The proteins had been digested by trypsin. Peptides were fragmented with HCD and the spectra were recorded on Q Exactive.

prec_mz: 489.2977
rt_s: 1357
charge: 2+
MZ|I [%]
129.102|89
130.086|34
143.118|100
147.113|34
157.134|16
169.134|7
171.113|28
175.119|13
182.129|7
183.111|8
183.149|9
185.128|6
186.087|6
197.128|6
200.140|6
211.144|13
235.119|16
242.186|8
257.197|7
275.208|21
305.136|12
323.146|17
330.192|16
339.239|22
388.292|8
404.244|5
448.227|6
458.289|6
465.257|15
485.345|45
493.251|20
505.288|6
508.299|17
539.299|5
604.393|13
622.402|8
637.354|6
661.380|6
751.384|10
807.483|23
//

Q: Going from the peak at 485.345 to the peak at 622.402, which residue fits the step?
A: It works out to 137.057, which fits histidine (H) (residue mass 137.059).

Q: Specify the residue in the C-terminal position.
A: K = lysine.

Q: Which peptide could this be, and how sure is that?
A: GLGQHPLKK
Confidence in the match: confident, 99%
Could also be: none

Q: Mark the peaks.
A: 147.113 -> y1 +K; 275.208 -> y2 +K; 388.292 -> y3 +L; 485.345 -> y4 +P; 622.402 -> y5 +H; 807.483 -> y7 +GQ; 404.244 -> y7++; 171.113 -> b2 +GL; 493.251 -> b5 +GQH; 129.102 -> y1-H2O; 130.086 -> y1-NH3; 257.197 -> y2-H2O; 143.118 -> a2; 200.140 -> a3; 465.257 -> a5; 183.149 -> PL-CO internal; 186.087 -> GQ internal; 211.144 -> PL internal; 235.119 -> HP internal; 242.186 -> LK internal; 323.146 -> GQH internal; 339.239 -> PLK internal

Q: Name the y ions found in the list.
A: y1, y2, y3, y4, y5 and y7.

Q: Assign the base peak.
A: m/z 143.118 = a2; the first 2 residues (GL), charge 1+, minus CO.

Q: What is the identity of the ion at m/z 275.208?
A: m/z 275.208, ion y2, the last 2 residues (KK), charge 1+.

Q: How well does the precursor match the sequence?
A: theoretical_mz=489.2982; error=-1.0 ppm.